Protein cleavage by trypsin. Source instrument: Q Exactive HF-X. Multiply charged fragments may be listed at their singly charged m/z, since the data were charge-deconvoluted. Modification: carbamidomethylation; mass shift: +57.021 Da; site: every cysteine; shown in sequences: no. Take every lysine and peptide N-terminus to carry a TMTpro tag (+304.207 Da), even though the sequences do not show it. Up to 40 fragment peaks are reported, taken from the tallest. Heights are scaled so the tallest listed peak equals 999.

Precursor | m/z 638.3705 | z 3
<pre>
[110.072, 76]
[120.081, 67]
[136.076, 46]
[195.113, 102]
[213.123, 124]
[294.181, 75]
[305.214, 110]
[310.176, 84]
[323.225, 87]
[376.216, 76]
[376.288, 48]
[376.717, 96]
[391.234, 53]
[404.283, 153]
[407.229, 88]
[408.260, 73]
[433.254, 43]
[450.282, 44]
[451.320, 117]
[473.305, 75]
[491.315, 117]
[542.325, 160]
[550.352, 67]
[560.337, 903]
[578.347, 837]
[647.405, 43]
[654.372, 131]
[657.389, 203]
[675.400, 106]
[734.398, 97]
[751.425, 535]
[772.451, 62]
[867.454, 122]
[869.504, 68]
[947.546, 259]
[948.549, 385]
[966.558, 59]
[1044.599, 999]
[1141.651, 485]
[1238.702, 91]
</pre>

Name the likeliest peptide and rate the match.
VSSPPPPPVPPVRPW
Probability correct: 0.99
Other candidates: n/a

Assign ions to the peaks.
195.113 is PP internal | 294.181 is PPV internal | 305.214 is intact tag | 376.216 is y6^2+ | 376.288 is a1 | 391.234 is PPPV internal | 404.283 is b1 | 450.282 is PPVR internal | 473.305 is b2-H2O | 491.315 is b2 | 550.352 is a3 | 560.337 is b3-H2O | 578.347 is b3 | 647.405 is a4 | 654.372 is y5 | 657.389 is b4-H2O | 675.400 is b4 | 734.398 is y6-NH3 | 751.425 is y6 | 772.451 is b5 | 869.504 is b6 | 947.546 is y8 | 948.549 is b7-H2O | 966.558 is b7 | 1044.599 is y9 | 1141.651 is y10 | 1238.702 is y11

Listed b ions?
b1, b2, b3, b4, b5, b6 and b7.

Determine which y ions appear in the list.
y5, y6, y8, y9, y10 and y11.

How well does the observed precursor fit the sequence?
The calculated m/z is 638.3705, so the error is +0.1 ppm.